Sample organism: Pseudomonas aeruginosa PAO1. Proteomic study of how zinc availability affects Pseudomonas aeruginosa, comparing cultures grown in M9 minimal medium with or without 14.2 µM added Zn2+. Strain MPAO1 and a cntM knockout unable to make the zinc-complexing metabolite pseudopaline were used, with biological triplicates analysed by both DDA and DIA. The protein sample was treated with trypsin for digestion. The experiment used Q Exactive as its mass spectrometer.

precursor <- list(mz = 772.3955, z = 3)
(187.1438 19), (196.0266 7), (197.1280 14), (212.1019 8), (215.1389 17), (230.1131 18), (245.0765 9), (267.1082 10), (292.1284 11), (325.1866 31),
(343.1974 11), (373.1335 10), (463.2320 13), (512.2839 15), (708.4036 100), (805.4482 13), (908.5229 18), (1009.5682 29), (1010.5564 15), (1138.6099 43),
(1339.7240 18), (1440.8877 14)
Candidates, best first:
1. ITQYVDEQSIETSLPVHEVK (0.90)
PTMs: none | Elemental formula: C102H163N25O36 | Error: -2.0 ppm | Matched intensity: 85% | Cleavages seen: 7 of 19 | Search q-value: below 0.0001 | From protein: Biosynthetic arginine decarboxylase (speA, Q9HUX1) | Organism: Pseudomonas aeruginosa
Peak identities: 187.1438 [a2] | 197.1280 [b2-H2O] | 212.1019 [internal-TQ-H2O] | 215.1389 [b2] | 230.1131 [internal-TQ] | 245.0765 [internal-DE] | 267.1082 [internal-HE] | 292.1284 [internal-QY] | 325.1866 [b3-H2O] | 343.1974 [b3] | 373.1335 [internal-DEQ] | 463.2320 [internal-PVHE] | 512.2839 [y4] | 708.4036 [y6] | 908.5229 [y8] | 1009.5682 [y9] | 1138.6099 [y10]